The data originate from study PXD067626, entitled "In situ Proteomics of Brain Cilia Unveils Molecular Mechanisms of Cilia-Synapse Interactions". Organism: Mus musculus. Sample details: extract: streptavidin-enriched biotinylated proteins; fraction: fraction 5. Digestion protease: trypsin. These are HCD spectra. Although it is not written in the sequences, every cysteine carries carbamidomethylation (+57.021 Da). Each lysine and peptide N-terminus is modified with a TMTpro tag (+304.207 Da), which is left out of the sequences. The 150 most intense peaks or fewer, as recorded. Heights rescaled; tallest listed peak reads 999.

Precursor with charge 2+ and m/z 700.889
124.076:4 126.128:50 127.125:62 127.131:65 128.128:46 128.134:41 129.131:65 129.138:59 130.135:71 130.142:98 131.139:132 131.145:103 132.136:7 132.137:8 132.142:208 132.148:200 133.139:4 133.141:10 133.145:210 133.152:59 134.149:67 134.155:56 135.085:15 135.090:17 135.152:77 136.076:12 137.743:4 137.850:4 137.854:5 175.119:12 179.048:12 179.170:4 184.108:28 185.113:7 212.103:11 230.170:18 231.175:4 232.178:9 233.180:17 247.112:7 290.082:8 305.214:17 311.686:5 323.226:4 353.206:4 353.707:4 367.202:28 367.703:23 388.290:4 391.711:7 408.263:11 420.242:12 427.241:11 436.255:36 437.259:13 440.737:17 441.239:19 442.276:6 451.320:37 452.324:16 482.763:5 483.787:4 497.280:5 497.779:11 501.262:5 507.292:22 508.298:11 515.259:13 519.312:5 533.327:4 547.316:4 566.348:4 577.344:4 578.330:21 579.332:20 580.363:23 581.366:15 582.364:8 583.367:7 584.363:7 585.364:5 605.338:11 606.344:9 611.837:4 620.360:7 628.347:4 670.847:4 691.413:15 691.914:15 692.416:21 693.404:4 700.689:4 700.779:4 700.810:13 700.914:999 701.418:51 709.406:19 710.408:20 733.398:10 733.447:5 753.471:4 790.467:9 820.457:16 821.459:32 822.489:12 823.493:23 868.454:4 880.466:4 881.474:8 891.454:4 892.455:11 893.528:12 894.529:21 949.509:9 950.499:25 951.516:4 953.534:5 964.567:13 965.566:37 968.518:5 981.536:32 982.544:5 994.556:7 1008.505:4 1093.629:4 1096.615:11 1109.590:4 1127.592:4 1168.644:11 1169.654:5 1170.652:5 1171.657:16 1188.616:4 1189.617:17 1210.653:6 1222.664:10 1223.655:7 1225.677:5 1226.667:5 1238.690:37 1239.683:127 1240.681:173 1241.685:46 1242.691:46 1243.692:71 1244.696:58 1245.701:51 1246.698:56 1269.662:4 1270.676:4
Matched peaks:
- reporter ion, 126.128
- reporter ion, 127.125
- reporter ion, 127.131
- reporter ion, 128.128
- reporter ion, 128.134
- reporter ion, 129.131
- reporter ion, 129.138
- reporter ion, 130.135
- reporter ion, 130.142
- reporter ion, 131.139
- reporter ion, 131.145
- reporter ion, 132.136
- reporter ion, 132.137
- reporter ion, 132.142
- reporter ion, 132.148
- reporter ion, 133.139
- reporter ion, 133.141
- reporter ion, 133.145
- reporter ion, 133.152
- reporter ion, 134.149
- reporter ion, 134.155
- reporter ion, 135.152
- immonium Y, 136.076
- y1, 175.119
- cleaved tag, 305.214
- b1, 420.242
- y9-NH3 2+, 482.763
- b2, 533.327
- b3, 620.360
- b4, 733.447
- b5, 790.467
- y8, 868.454
- b6, 953.534
- y9, 981.536
- y9 13C, 982.544
- b8-H2O, 1109.590
- b8, 1127.592
Proposed peptide: DLSIGYSSVR (confidence 90%)
Modifications: only the fixed ones; Chemical formula: C55[13C]7H102N14[15N]2O20; Calculated mass: 1399.7632 Da; Bond coverage: 8 of 9; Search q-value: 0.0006; Source protein: Exportin-7 (Xpo7, Q9EPK7); Position in protein: 619-628; Neutral mass: 1399.763 Da